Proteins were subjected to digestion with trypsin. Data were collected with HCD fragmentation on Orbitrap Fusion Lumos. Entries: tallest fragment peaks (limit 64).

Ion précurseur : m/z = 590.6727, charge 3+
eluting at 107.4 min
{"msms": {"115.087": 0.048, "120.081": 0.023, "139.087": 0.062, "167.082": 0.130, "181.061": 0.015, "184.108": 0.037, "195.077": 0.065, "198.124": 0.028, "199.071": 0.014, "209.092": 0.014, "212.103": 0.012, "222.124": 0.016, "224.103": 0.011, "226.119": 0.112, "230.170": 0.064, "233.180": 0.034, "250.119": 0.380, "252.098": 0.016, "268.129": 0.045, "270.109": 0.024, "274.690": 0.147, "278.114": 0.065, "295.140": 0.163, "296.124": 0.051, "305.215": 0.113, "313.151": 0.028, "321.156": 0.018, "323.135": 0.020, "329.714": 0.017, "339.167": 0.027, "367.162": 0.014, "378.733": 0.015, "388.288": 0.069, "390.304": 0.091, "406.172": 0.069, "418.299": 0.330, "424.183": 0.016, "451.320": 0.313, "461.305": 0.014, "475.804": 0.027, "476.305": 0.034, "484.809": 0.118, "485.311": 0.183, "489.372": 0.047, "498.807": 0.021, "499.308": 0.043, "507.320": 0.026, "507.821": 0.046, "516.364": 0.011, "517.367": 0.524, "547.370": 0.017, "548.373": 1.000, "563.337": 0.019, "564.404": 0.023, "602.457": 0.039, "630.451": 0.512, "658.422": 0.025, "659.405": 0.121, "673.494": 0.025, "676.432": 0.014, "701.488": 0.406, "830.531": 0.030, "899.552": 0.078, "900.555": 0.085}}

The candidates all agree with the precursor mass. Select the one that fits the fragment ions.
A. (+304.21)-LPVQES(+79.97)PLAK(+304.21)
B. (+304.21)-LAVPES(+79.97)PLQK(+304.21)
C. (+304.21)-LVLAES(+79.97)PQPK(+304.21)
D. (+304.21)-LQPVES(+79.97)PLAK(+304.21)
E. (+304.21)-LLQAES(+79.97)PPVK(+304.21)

C, which is (+304.21)-LVLAES(+79.97)PQPK(+304.21). Counting the matched b and y ions gives 2 for A, 2 for B, 9 for C, 2 for D and 2 for E.

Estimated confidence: very strong
Peak annotations:
  198.12 int PQ-CO
  226.12 int PQ
  274.69 y2 2+
  305.22 whole tag
  378.73 y4-NH3 2+
  390.30 a1
  418.30 b1
  451.32 y1
  489.37 a2
  517.37 b2
  548.37 y2
  602.46 a3
  630.45 b3
  658.42 y3-H2O
  659.41 y3-NH3
  673.49 a4
  676.43 y3
  701.49 b4
  830.53 b5
  899.55 b6-H3PO4
  900.56 b6-H3PO4 isotope